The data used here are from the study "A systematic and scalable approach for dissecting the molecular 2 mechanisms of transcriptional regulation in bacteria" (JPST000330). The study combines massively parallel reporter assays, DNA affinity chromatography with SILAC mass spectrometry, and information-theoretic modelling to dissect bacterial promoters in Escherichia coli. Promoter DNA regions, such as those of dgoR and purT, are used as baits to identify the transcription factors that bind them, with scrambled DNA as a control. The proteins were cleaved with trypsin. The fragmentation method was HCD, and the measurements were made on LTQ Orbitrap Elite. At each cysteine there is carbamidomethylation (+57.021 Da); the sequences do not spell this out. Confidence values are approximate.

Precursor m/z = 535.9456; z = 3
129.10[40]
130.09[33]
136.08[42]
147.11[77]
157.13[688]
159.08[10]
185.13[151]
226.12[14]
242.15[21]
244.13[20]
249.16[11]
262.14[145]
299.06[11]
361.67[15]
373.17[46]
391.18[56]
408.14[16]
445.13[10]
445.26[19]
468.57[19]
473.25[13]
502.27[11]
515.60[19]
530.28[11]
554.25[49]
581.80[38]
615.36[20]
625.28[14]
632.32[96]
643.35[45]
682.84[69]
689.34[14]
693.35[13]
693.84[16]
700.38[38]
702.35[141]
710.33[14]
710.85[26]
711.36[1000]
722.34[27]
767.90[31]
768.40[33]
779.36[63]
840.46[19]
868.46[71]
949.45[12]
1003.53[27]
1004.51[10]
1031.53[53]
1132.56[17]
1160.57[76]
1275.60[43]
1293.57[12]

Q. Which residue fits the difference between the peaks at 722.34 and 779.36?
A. The residue matching the gap of 57.02 is glycine (G), residue mass 57.02.

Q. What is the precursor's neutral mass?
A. Taking the proton mass 1.00728 off the m/z and then multiplying by 3 gives 1604.815 Da.

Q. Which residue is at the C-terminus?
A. It is lysine (K).

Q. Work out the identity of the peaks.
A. 147.11 = y1+, 262.14 = y2+, 391.18 = y3+, 554.25 = y4+, 625.28 = y5+, 722.34 = y6+, 361.67 = y6++, 779.36 = y7+, 581.80 = y11++, 632.32 = y12++, 682.84 = y13++, 711.36 = y14++, 767.90 = y15++, 185.13 = b2+, 242.15 = b3+, 129.10 = y1-H2O+, 130.09 = y1-NH3+, 244.13 = y2-H2O+, 373.17 = y3-H2O+, 702.35 = y14-H2O++, 157.13 = a2+, 159.08 = internal GT, 226.12 = internal GPA, 408.14 = internal YED, 136.08 = immonium Y, 768.40 = y15++ M+1

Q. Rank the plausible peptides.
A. AIGTTGRGIGPAYEDK
ID confidence: 0.99

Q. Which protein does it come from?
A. Adenylosuccinate synthetase (purA, P0A7D6), residues 126 to 141.

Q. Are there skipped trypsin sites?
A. 1 in total, after R7.

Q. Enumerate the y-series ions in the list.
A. y1, y2, y3, y4, y5, y6, y7, y11, y12, y13, y14 and y15.

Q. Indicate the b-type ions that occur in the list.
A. b2 and b3.